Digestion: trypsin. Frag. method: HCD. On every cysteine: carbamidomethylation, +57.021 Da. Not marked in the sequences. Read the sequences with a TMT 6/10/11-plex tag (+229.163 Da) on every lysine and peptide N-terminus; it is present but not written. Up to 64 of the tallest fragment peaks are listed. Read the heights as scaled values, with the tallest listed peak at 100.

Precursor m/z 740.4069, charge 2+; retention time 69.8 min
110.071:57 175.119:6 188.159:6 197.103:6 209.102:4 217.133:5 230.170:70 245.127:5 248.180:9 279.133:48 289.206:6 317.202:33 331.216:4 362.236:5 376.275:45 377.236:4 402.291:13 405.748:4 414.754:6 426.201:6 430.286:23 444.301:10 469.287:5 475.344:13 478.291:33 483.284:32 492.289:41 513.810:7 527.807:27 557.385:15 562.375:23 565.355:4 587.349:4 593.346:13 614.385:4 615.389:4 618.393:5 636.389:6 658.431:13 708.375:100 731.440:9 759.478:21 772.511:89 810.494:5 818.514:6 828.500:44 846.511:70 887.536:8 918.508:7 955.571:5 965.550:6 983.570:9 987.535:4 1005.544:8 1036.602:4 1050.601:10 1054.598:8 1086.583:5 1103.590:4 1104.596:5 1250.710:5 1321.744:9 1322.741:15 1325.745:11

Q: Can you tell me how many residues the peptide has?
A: The peptide is 11 residues long.

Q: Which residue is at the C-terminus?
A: Tyrosine (Y)

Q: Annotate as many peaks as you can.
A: 279.13 is y2 +PY | 426.20 is y3 +F | 331.22 is b1 +T | 444.30 is b2 +I | 557.39 is b3 +L | 658.43 is b4 +T | 759.48 is b5 +T | 846.51 is b6 +S | 983.57 is b7 +H | 492.29 is b7(2+) | 1054.60 is b8 +A | 527.81 is b8(2+) | 828.50 is b6-H2O | 965.55 is b7-H2O | 483.28 is b7-H2O(2+) | 1036.60 is b8-H2O | 818.51 is a6 | 955.57 is a7 | 110.07 is immonium H | 230.17 is tag ion

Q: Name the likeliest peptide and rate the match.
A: TILTTSHAFPY - 0.99